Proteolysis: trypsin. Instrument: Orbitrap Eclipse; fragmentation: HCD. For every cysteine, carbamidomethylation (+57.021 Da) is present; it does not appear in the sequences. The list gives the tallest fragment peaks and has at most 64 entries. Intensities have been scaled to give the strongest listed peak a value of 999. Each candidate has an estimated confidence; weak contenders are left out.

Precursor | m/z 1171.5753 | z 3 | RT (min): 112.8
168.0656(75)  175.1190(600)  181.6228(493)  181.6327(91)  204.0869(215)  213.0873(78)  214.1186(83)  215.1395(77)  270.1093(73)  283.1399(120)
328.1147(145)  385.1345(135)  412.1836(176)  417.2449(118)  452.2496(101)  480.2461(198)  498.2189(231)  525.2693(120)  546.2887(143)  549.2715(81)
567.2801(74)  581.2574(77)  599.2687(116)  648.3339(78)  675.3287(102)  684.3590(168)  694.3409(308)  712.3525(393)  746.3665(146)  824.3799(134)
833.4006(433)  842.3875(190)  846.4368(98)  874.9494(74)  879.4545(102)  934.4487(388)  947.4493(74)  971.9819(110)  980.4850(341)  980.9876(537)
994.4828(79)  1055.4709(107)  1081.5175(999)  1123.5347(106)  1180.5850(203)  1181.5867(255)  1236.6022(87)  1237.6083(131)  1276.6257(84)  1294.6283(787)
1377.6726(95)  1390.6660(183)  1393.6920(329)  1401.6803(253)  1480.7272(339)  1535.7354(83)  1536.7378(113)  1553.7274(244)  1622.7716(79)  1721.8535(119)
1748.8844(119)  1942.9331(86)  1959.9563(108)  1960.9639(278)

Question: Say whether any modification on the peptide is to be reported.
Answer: No, there is none to report.

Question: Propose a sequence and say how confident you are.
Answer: LGPDDTLPGQELSTEPDGPLSVNVFTSAEELER - firm

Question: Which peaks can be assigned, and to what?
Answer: 175.1190 [y1], 213.0873 [internal-PD], 214.1186 [internal-VN], 215.1395 [internal-TL], 270.1093 [internal-GPD], 283.1399 [internal-PGQ], 328.1147 [internal-PDD], 385.1345 [internal-GPDD], 412.1836 [internal-PGQE], 417.2449 [y3], 480.2461 [internal-PDGPL], 498.2189 [b5], 525.2693 [internal-PGQEL], 546.2887 [y4], 567.2801 [internal-PDGPLS], 581.2574 [b6-H2O], 599.2687 [b6], 675.3287 [y5], 684.3590 [a7], 694.3409 [b7-H2O], 712.3525 [b7], 746.3665 [y6], 833.4006 [y7], 934.4487 [y8], 971.9819 [y18-NH3++], 980.4850 [y18++], 980.9876 [y18++ isotope], 994.4828 [b10], 1081.5175 [y9], 1123.5347 [b11], 1180.5850 [y10], 1181.5867 [y10 isotope], 1236.6022 [b12], 1237.6083 [b12 isotope], 1276.6257 [y11-H2O], 1294.6283 [y11], 1393.6920 [y12], 1480.7272 [y13], 1535.7354 [b15-H2O], 1536.7378 [b15-H2O isotope], 1553.7274 [b15], 1942.9331 [y18-NH3], 1959.9563 [y18]